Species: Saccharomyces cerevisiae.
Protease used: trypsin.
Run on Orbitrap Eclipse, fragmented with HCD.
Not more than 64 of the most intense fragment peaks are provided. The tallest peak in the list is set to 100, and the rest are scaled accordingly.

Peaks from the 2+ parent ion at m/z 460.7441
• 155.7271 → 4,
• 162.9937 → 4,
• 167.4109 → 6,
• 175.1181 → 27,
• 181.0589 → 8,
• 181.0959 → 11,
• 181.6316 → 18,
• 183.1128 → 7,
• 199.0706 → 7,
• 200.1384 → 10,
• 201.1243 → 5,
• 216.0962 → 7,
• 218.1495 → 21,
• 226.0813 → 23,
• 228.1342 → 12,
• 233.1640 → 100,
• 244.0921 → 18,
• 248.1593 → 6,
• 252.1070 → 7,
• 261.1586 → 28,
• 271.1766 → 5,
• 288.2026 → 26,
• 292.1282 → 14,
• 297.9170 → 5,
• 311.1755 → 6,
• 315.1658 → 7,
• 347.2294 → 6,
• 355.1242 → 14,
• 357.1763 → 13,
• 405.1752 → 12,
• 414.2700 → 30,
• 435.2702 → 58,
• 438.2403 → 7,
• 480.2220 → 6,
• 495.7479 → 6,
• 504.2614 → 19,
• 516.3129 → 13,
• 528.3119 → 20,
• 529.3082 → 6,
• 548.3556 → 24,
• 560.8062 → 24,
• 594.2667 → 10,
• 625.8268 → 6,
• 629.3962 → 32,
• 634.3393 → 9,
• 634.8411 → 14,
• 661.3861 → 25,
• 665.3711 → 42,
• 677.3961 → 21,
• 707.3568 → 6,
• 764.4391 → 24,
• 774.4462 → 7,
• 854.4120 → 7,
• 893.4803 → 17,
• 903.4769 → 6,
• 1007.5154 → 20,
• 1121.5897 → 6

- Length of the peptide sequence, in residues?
  Residue count: 7.

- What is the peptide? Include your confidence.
  ENELFLR - firm

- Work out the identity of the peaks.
  435.2702 [y3+] | 175.1181 [y1+] | 288.2026 [y2+] | 548.3556 [y4+] | 226.0813 [b2-H2O+] | 677.3961 [y5+] | 244.0921 [b2+] | 355.1242 [b3-H2O+] | 357.1763 [internal NEL] | 216.0962 [a2+] | 271.1766 [y2-NH3+]
Looks chimeric with: IFLNEVHNPVAK, charge 3, m/z 460.92; its peaks: 218.1495 [y2+] | 261.1586 [b2+] | 414.2700 [y4+] | 528.3119 [y5+] | 665.3711 [y6+] | 764.4391 [y7+] | 893.4803 [y8+]